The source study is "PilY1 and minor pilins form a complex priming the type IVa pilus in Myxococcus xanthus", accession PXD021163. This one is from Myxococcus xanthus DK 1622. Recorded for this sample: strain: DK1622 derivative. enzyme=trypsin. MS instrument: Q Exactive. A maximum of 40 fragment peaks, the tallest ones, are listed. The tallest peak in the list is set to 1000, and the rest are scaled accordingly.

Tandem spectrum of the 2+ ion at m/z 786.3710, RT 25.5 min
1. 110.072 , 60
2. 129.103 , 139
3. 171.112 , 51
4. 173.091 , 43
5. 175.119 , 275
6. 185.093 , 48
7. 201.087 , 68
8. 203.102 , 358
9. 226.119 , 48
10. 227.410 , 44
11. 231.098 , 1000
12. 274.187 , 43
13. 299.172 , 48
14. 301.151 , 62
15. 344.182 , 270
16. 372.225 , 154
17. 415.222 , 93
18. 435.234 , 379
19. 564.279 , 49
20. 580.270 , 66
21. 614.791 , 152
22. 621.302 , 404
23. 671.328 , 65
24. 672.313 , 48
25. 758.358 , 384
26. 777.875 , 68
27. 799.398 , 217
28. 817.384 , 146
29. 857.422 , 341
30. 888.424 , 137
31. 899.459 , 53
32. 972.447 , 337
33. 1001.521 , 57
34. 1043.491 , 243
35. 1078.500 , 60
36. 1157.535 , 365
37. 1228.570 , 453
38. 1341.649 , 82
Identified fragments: imm(H) 110.072; y1+ 175.119; a2+ 203.102; b2+ 231.098; internal IAN 299.172; b3+ 344.182; b4+ 415.222; y3+ 435.234; y4+ 564.279; y11++ 614.791; y5+ 621.302; y12++ 671.328; y6+ 758.358; precursor-NH3++ 777.875; y7+ 857.422; y8+ 972.447; y9+ 1043.491; y10+ 1157.535; y11+ 1228.570; y12+ 1341.649
Peptide candidates:
* TEIANADVHGEPYR: fairly confident
Mods: none
Monoisotopic mass: 1570.7376 Da
Precursor error: -6.4 ppm
Share of listed intensity explained: 79%
Bond coverage: 11 of 13
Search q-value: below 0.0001